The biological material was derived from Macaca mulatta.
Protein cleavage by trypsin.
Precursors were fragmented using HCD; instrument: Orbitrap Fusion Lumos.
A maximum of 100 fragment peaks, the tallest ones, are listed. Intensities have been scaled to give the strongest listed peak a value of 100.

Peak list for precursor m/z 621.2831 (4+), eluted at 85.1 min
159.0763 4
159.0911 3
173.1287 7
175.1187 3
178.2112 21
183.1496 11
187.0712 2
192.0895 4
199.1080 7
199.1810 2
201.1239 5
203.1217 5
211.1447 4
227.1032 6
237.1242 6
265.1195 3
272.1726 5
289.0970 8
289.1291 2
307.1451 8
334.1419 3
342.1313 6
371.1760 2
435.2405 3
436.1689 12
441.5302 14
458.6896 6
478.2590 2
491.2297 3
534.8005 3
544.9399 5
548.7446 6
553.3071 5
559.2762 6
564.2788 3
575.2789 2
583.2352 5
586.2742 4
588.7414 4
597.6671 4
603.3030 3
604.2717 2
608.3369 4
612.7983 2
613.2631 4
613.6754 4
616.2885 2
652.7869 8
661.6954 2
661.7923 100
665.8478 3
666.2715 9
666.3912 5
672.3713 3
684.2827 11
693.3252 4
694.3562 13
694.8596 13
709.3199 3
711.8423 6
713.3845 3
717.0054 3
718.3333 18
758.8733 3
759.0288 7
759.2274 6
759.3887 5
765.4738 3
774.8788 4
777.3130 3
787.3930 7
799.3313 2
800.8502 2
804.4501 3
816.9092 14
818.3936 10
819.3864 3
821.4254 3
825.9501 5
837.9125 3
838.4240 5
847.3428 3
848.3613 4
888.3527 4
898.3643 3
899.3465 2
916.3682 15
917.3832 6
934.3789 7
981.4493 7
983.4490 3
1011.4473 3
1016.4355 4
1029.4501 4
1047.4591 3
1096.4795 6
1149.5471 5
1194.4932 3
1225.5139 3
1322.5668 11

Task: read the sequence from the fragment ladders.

The precursor has m/z 621.2831 and charge 4+, which gives a neutral mass of 2481.103 Da.

y series, read from the C-terminus, beginning at water plus a proton (19.018):
y2 307.1451: +288.1273 = possibly C(+57.02) + K
y3 435.2405: +128.0954 = K
y4 564.2788: +129.0383 = E
y5 693.3252: +129.0464 = E
y6 821.4254: +128.1002 = K
y7 981.4493: +160.0239 = C(+57.02)
y8 1096.4795: +115.0302 = D
y9 1225.5139: +129.0344 = E
y10 1322.5668: +97.0529 = P
Gap between the last y ion and the whole peptide (MH+): 1159.54 = a gap, not read here

Beginning at a proton (1.007), read the b ions from the N-terminus:
b2 289.0970: +288.0897 = possibly C(+57.02) + Q
b3 436.1689: +147.0719 = F
b4 583.2352: +147.0663 = F
b5 684.2827: +101.0475 = T
b6 847.3428: +163.0601 = Y
b7 934.3789: +87.0361 = S
b8 1047.4591: +113.0802 = L/I

The complement of y 1322.5668 lies 113.09 from b 1047.4591: L/I

These steps get as far as [288.0897 Da]FFTYSLLPEDC[+57.0215]KEEK[288.1273 Da], leaving the gaps open. Mass does not tell L from I, so L stands for either.

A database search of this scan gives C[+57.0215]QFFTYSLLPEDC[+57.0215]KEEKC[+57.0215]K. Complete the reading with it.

288.0897 = C[+57.0215]Q (calculated 288.089)
288.1273 = C[+57.0215]K (calculated 288.126)
Whole peptide: calculated 2481.101 Da, measured 2481.103.

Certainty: 0.99
Ion assignments:
173.1287: internal-SL-28
183.1496: internal-LP-28
199.1080: internal-PE-28
201.1239: internal-SL
211.1447: internal-LP
227.1032: internal-PE
237.1242: internal-TY-28
265.1195: internal-TY
289.0970: b2
307.1451: y2
342.1313: internal-PED
435.2405: y3
436.1689: b3
441.5302: y10(3+)
491.2297: y7(2+)
548.7446: y8(2+)
564.2788: y4
583.2352: b4
613.2631: y9(2+)
652.7869: y10-18(2+)
661.7923: y10(2+)
666.2715: b5-18
684.2827: b5
693.3252: y5
709.3199: y11-18(2+)
718.3333: y11(2+)
774.8788: y12(2+)
818.3936: y13(2+)
821.4254: y6
847.3428: b6
916.3682: b7-18
934.3789: b7
981.4493: y7
1029.4501: b8-18
1047.4591: b8
1096.4795: y8
1225.5139: y9
1322.5668: y10